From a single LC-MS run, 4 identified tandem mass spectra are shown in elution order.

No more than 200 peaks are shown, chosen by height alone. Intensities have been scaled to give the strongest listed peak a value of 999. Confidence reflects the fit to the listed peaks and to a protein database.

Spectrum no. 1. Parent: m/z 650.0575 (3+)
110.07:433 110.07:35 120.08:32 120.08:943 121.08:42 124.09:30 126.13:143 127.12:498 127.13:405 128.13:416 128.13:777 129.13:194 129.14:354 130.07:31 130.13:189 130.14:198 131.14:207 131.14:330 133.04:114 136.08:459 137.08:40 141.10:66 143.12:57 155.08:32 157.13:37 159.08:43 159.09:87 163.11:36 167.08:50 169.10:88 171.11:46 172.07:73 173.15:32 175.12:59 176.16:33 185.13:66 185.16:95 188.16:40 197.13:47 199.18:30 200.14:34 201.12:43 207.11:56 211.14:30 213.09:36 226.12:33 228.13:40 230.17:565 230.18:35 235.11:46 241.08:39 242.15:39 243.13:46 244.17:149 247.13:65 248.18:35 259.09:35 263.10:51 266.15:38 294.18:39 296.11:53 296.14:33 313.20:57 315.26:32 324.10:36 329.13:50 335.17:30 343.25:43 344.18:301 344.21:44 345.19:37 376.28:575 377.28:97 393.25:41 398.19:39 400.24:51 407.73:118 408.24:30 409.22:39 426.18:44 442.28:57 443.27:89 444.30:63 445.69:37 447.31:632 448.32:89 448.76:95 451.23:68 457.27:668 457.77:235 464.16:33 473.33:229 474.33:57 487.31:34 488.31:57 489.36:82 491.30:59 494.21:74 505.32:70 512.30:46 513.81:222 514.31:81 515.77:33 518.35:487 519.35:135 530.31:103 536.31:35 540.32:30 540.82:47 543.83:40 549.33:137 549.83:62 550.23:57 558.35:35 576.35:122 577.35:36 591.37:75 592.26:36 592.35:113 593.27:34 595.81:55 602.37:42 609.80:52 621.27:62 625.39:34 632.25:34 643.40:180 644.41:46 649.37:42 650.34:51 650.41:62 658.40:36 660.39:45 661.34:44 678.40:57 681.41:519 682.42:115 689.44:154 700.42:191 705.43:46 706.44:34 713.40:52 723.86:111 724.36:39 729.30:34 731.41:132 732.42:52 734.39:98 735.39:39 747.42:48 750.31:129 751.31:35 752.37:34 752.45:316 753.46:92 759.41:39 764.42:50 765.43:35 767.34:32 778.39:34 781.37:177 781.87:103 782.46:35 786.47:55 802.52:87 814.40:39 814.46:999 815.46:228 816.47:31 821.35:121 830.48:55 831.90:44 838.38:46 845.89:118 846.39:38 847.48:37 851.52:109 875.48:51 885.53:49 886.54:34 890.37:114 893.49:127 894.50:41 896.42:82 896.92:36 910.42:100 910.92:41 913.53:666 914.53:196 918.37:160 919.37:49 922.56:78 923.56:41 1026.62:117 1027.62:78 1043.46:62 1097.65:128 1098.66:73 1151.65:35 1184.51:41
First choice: [TMT6plex]-NVSLGNVLAVAYAAK[TMT6plex] (confident)
Calculated monoisotopic mass: 1947.1559 Da
Cleavages seen: 13 of 14
Order not shown by the fragments: V2-S3
Fragment assignments: 814.46 (b6) | 128.13 (tag reporter) | 913.53 (b7) | 447.31 (y2) | 376.28 (y1) | 230.17 (intact tag) | 681.41 (y4) | 127.12 (tag reporter) | 518.35 (y3) | 136.08 (imm. Y) | 128.13 (tag reporter) | 127.13 (tag reporter) | 129.14 (tag reporter) | 131.14 (tag reporter) | 752.45 (y5) | 815.46 (b6 isotope) | 131.14 (tag reporter) | 130.14 (tag reporter) | 914.53 (b7 isotope) | 129.13 (tag reporter) | 700.42 (b5) | 130.13 (tag reporter) | 643.40 (b4) | 126.13 (tag reporter) | 519.35 (y3 isotope) | 1097.65 (b9) | 1026.62 (b8) | 682.42 (y4 isotope) | 851.52 (y6) | 530.31 (b3) | 377.28 (y1 isotope) | 753.46 (y5 isotope) | 448.32 (y2 isotope) | 1027.62 (b8 isotope) | 922.56 (y7) | 1098.66 (b9 isotope) | 786.47 (a6) | 885.53 (a7) | 512.30 (b3-H2O) | 644.41 (b4 isotope) | 344.21 (b1) | 923.56 (y7 isotope) | 137.08 (imm. Y isotope) | 242.15 (internal AVA) | 625.39 (b4-H2O) | 886.54 (a7 isotope) | 816.47 (b6 2nd isotope)
Looks chimeric with: [TMT6plex]-LSDVDRDGMLDDEEFALASHLIEAK[TMT6plex], 5+, precursor 650.34. Ions: 576.35 (y3) | 689.44 (y4) | 759.41 (b5) | 802.52 (y5)

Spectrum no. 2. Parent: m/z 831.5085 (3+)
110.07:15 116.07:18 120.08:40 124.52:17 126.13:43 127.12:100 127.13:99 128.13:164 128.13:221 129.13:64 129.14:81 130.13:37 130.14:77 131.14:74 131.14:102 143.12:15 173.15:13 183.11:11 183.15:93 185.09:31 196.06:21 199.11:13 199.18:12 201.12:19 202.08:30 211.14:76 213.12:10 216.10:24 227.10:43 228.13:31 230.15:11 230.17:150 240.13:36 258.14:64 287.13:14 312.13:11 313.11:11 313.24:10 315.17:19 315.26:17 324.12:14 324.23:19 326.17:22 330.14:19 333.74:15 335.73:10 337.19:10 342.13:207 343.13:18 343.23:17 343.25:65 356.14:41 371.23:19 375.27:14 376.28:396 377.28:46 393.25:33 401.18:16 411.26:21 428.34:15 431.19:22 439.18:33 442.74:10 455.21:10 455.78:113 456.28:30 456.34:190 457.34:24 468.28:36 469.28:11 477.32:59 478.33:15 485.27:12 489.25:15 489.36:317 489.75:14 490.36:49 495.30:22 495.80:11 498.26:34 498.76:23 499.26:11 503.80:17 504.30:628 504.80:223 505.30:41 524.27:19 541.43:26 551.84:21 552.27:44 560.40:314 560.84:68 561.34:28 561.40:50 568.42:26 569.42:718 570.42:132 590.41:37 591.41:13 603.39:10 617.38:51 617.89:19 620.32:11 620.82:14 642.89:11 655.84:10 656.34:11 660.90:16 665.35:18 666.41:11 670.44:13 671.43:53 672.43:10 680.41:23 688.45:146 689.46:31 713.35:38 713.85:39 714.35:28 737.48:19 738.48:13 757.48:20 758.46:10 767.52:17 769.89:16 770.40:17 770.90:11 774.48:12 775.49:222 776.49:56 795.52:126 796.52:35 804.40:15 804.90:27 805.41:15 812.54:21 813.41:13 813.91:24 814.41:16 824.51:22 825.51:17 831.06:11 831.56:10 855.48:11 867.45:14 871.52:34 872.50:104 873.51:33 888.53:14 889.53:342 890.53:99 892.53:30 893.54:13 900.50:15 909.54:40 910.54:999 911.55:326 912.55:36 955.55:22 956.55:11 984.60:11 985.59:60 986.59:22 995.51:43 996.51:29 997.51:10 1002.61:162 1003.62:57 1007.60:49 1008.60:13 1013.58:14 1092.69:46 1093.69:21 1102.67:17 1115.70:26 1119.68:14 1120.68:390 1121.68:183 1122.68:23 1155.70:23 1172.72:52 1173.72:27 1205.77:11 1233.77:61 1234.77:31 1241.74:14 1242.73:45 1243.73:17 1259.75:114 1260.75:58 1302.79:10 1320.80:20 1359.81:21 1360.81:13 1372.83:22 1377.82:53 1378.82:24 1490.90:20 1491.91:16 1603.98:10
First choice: [TMT6plex]-LLLPEDPLISGLLNSQALK[TMT6plex] (confident)
Calculated monoisotopic mass: 2491.5031 Da
Cleavages seen: 17 of 18
Protein: Fatty acid synthase (Fasn, P19096)
Order not shown by the fragments: P4-E5
Fragment assignments: 910.54 (b6) | 569.42 (b3) | 376.28 (y1) | 1120.68 (b8) | 889.53 (y6) | 911.55 (b6 isotope) | 489.36 (y2) | 560.40 (y3) | 775.49 (y5) | 128.13 (tag reporter) | 342.13 (internal PED) | 456.34 (b2) | 1121.68 (b8 isotope) | 128.13 (tag reporter) | 1002.61 (y7) | 230.17 (intact tag) | 688.45 (y4) | 570.42 (b3 isotope) | 795.52 (b5) | 1259.75 (y10) | 872.50 (y6-NH3) | 131.14 (tag reporter) | 127.12 (tag reporter) | 127.13 (tag reporter) | 890.53 (y6 isotope) | 183.15 (internal LP-CO) | 129.14 (tag reporter) | 130.14 (tag reporter) | 211.14 (internal LP) | 131.14 (tag reporter) | 343.25 (b1) | 129.13 (tag reporter) | 258.14 (internal ISG) | 1233.77 (b9) | 985.59 (y7-NH3) | 1260.75 (y10 isotope) | 1003.62 (y7 isotope) | 776.49 (y5 isotope) | 671.43 (y4-NH3) | 1377.82 (b11) | 1172.72 (y9) | 561.40 (y3 isotope) | 1007.60 (b7) | 490.36 (y2 isotope) | 377.28 (y1 isotope) | 1092.69 (a8) | 1242.73 (y10-NH3) | 552.27 (internal PEDPL) | 126.13 (tag reporter) | 227.10 (internal PE) | 130.13 (tag reporter) | 240.13 (internal ISG-H2O) | 912.55 (b6 2nd isotope) | 796.52 (b5 isotope) | 871.52 (y6-H2O) | 873.51 (y6-NH3 isotope) | 439.18 (internal PEDP) | 689.46 (y4 isotope) | 1234.77 (b9 isotope) | 228.13 (internal LN) | 892.53 (b6-H2O) | 202.08 (internal NS) | 1173.72 (y9 isotope) | 1115.70 (y8) | 541.43 (a3) | 457.34 (b2 isotope) | 1378.82 (b11 isotope) | 216.10 (internal SQ) | 1122.68 (b8 2nd isotope) | 1155.70 (y9-NH3) | 1372.83 (y11) | 326.17 (internal DPL) | 986.59 (y7-NH3 isotope) | 1359.81 (b11-H2O) | 411.26 (internal PLIS) | 1093.69 (a8 isotope) | 1490.90 (b12) | 1320.80 (b10) | 757.48 (y5-H2O) | 324.23 (internal LLP) | 330.14 (internal NSQ) | 371.23 (internal LISG) | 201.12 (internal IS) | 315.17 (internal LNS) | 665.35 (internal PEDPLI) | 343.13 (internal PED isotope) | 1243.73 (y10-NH3 isotope) | 1102.67 (b8-H2O) | 767.52 (a5) | 315.26 (a1) | 401.18 (internal NSQA) | 1491.91 (b12 isotope) | 428.34 (a2) | 287.13 (internal SQA) | 1241.74 (y10-H2O) | 324.12 (internal PED-H2O) | 670.44 (y4-H2O) | 1008.60 (b7 isotope) | 199.11 (internal PE-CO) | 893.54 (b6-H2O isotope) | 1360.81 (b11-H2O isotope) | 312.13 (internal NSQ-H2O) | 984.60 (y7-H2O) | 183.11 (internal IS-H2O) | 1205.77 (a9) | 672.43 (y4-NH3 isotope) | 1603.98 (b13) | 455.21 (internal LPED) | 1302.79 (b10-H2O) | 758.46 (y5-NH3)
Looks chimeric with: [TMT6plex]-THPSQSQPFADLSPEELTAVMSFLTK[TMT6plex], 4+, precursor 830.69. Ions: 468.28 (b2) | 477.32 (y2) | 590.41 (y3) | 737.48 (y4) | 824.51 (y5) | 867.45 (b6) | 955.55 (y6) | 995.51 (b7)

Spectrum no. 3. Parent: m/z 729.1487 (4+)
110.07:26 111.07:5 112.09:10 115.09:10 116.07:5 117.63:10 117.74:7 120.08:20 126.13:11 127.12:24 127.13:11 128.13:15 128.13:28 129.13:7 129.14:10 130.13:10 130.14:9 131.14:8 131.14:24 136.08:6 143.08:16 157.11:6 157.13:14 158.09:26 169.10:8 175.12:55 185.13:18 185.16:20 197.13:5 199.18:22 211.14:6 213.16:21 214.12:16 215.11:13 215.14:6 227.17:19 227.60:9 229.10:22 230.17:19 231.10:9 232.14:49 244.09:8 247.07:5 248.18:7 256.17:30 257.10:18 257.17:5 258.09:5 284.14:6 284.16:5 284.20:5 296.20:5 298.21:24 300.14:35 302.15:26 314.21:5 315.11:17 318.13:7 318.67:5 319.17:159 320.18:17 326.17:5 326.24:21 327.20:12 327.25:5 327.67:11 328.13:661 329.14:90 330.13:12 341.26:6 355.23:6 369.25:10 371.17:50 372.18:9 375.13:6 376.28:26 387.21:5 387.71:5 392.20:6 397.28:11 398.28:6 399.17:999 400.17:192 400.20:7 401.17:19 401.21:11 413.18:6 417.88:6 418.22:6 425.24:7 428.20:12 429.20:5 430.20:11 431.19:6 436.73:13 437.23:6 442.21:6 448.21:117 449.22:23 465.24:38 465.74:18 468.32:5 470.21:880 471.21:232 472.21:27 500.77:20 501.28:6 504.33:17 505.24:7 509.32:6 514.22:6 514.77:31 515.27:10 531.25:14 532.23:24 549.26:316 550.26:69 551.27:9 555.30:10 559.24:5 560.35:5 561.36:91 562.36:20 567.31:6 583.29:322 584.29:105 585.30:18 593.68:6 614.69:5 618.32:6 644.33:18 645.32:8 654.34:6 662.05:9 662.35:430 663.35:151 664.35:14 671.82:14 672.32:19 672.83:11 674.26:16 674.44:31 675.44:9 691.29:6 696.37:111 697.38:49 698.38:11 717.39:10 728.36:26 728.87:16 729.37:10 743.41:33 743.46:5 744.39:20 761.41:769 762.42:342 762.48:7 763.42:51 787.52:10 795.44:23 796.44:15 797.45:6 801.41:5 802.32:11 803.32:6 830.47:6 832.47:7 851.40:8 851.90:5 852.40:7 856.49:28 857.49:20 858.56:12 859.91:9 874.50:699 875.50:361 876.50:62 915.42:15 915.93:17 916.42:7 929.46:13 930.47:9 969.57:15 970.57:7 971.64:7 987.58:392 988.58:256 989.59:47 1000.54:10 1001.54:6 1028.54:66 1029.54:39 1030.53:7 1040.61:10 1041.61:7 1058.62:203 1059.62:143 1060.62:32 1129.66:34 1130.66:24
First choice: [TMT6plex]-AEHSFAGVPC[Carbamidomethyl]GIMDQLIALLGQK[TMT6plex] (probable)
Calculated monoisotopic mass: 2912.5658 Da
Cleavages seen: 16 of 22
Protein: Galactokinase (Galk1, Q9R0N0)
Order not shown by the fragments: A1-H3, P9-G11, I12-D14
Fragment assignments: 561.36 (y3) | 1028.54 (b8) | 1029.54 (b8 isotope) | 465.24 (b7++) | 514.77 (b8++) | 674.44 (y4) | 128.13 (tag reporter) | 376.28 (y1) | 110.07 (imm. H) | 127.12 (tag reporter) | 131.14 (tag reporter) | 562.36 (y3 isotope) | 120.08 (imm. F) | 230.17 (intact tag) | 672.32 (b11++ isotope) | 465.74 (b7++ isotope) | 504.33 (y2) | 915.42 (b15++) | 128.13 (tag reporter) | 671.82 (b11++) | 436.73 (b6++) | 929.46 (b7) | 858.56 (y6) | 127.13 (tag reporter) | 126.13 (tag reporter) | 672.83 (b11++ 2nd isotope) | 327.67 (b4++) | 401.21 (b5++) | 129.14 (tag reporter) | 1000.54 (a8) | 515.27 (b8++ isotope) | 130.13 (tag reporter) | 787.52 (y5) | 930.47 (b7 isotope) | 130.14 (tag reporter) | 675.44 (y4 isotope) | 851.40 (b14++) | 131.14 (tag reporter) | 1030.53 (b8 2nd isotope) | 852.40 (b14++ 2nd isotope) | 129.13 (tag reporter) | 971.64 (y7) | 1001.54 (a8 isotope) | 654.34 (b4) | 437.23 (b6++ isotope) | 567.31 (b3) | 392.20 (b5-H2O++) | 111.07 (imm. H isotope) | 851.90 (b14++ isotope) | 284.16 (b3++) | 801.41 (b5) | 318.67 (b4-H2O++)

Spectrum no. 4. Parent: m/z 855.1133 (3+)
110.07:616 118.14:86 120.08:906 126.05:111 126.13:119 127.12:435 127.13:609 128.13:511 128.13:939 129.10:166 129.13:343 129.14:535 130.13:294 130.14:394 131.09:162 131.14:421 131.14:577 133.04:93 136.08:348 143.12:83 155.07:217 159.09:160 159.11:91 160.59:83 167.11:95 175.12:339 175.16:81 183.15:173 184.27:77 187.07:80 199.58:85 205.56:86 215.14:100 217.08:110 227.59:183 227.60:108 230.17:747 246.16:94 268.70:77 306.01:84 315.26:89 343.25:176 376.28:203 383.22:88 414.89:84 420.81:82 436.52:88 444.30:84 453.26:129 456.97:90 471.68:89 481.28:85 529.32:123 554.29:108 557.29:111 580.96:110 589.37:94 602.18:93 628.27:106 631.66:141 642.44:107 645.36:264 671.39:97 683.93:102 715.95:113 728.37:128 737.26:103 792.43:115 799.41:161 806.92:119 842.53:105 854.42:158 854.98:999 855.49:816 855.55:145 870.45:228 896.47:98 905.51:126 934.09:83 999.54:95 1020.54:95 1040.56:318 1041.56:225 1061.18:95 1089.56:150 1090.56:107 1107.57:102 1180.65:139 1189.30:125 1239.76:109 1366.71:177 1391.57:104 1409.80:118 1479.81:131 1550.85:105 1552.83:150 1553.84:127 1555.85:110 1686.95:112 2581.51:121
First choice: [TMT6plex]-LAAC[Carbamidomethyl]FLDSMATLGLAAYGYGIR (confident)
Calculated monoisotopic mass: 2562.3177 Da
Cleavages seen: 11 of 21
Order not shown by the fragments: A2-C4, M9-L12, G13-L14, Y17-I21
Fragment assignments: 128.13 (tag reporter) | 120.08 (imm. F) | 230.17 (intact tag) | 127.13 (tag reporter) | 131.14 (tag reporter) | 129.14 (tag reporter) | 128.13 (tag reporter) | 127.12 (tag reporter) | 131.14 (tag reporter) | 130.14 (tag reporter) | 136.08 (imm. Y) | 129.13 (tag reporter) | 175.12 (y1) | 1040.56 (y10) | 130.13 (tag reporter) | 645.36 (b4) | 870.45 (y8) | 1041.56 (y10 isotope) | 343.25 (b1) | 799.41 (y7) | 1089.56 (b8-H2O) | 728.37 (y6) | 905.51 (b6) | 126.13 (tag reporter) | 792.43 (b5) | 1090.56 (b8-H2O isotope) | 1107.57 (b8) | 1020.54 (b7) | 133.04 (imm. C(cam)) | 315.26 (a1)

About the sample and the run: Origin (species): Mus musculus. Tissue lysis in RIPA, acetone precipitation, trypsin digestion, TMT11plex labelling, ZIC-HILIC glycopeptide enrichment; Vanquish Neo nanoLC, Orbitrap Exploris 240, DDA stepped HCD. Recorded for this sample: strain: C57BL/6N; sex: male and female mixed in TMT set. The sample was digested using trypsin. Acquisition details: instrument Orbitrap Exploris 240, fragmentation HCD.